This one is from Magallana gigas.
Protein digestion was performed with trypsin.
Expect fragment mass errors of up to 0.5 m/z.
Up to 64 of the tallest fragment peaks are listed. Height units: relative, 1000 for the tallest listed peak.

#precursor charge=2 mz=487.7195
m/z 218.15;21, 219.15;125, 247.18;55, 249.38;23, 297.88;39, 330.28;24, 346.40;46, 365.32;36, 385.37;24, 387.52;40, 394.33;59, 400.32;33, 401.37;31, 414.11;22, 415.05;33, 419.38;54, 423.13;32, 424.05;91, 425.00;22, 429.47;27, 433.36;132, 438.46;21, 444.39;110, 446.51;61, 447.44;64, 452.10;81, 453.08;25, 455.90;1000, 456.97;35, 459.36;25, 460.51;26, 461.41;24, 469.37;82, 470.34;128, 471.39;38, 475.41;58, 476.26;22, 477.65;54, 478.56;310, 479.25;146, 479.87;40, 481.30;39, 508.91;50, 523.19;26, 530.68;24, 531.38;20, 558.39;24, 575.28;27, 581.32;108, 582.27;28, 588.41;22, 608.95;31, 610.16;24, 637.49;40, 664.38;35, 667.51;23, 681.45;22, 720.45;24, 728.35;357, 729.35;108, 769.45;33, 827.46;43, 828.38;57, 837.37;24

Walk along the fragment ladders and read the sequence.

Precursor m/z 487.7195 at 2+ works out to 973.424 Da neutral mass.

y series from the C-terminal end, starting value H2O + H+ (19.018):
y2 218.15: +199.13 = a gap, perhaps A + K/Q
y3 365.32: +147.17 = F
y4 452.10: +86.78 = S
y5 581.32: +129.22 = E
y6 728.35: +147.03 = a gap consistent with F, or M(+15.99)
y7 827.46: +99.11 = V
Spacing between the final y ion and MH+: 146.97 = a gap consistent with F, or M(+15.99)

b ladder, starting at 1.007 for a proton, read from the N-terminus:
b2 247.18: +246.17 = a gap, perhaps D + M, or F + V, or M(+15.99) + V
b4 523.19: +276.01 = a gap, perhaps E + F, or E + M(+15.99), or L/I + Y
b 828.38: +305.19 = an unread stretch
Spacing between the final b ion and MH+ minus water: 128.04 = K/Q

The complement of y 218.15 lies 71.09 from b 828.38: A

These steps get as far as [gap 146.97]V[gap 147.03]ESFA(K/Q), leaving the gaps open.

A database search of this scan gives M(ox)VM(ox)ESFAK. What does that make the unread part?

M(ox) weighs 147.035, for the gap of 146.97.
M(ox) weighs 147.035, for the gap of 147.03.
Total: 973.425 Da calculated, 973.424 Da from the precursor.

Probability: 99%
Peaks accounted for:
218.15	y2
219.15	a2
247.18	b2
365.32	y3
452.10	y4
453.08	y4 iso1
478.56	p-H2O(2+)
523.19	b4
581.32	y5
728.35	y6
729.35	y6 iso1
827.46	y7
828.38	b7